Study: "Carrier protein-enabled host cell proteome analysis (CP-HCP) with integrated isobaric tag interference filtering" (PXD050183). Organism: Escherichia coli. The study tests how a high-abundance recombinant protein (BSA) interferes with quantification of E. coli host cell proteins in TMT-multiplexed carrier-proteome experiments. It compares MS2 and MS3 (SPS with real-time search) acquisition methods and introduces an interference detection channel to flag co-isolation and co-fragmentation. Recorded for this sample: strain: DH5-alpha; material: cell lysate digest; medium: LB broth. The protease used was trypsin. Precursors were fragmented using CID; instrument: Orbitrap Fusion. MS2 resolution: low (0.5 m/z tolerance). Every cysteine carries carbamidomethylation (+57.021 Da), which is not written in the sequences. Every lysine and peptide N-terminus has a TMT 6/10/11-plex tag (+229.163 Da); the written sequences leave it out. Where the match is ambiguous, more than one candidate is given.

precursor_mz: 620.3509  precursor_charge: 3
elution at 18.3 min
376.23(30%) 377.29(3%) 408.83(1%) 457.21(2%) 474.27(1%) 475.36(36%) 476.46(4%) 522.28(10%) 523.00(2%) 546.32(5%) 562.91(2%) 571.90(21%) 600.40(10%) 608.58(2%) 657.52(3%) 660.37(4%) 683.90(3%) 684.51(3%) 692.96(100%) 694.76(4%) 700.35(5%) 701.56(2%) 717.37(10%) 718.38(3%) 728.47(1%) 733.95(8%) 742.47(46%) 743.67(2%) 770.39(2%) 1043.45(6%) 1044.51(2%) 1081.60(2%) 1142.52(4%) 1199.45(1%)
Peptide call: INPTDSDAVGNAVK
ID confidence: almost certain
Competing matches: none
Elemental formula: C74[13C]8H137N19[15N]2O27
Theoretical neutral mass: 1858.0202 Da
Mass error: +5.7 ppm
Explained intensity: 90%
Cleavages seen: 7 of 13
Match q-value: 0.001
Taxon: Escherichia coli
Precursor neutral mass: 1858.031 Da
Cleavage: one end was not made by the enzyme
Order taken from the database: I1-D5, S6-A8
Ions assigned: 376.23 (y1), 377.29 (y1+i), 475.36 (y2), 476.46 (y2+i), 522.28 (b8²⁺), 546.32 (y3), 571.90 (b9²⁺), 600.40 (b10²⁺), 657.52 (b11²⁺), 660.37 (y4), 683.90 (b12-H2O²⁺), 692.96 (b12²⁺), 700.35 (y5-NH3), 717.37 (y5), 718.38 (y5+i), 742.47 (b13²⁺), 770.39 (b5), 1043.45 (b8), 1044.51 (b8+i), 1142.52 (b9)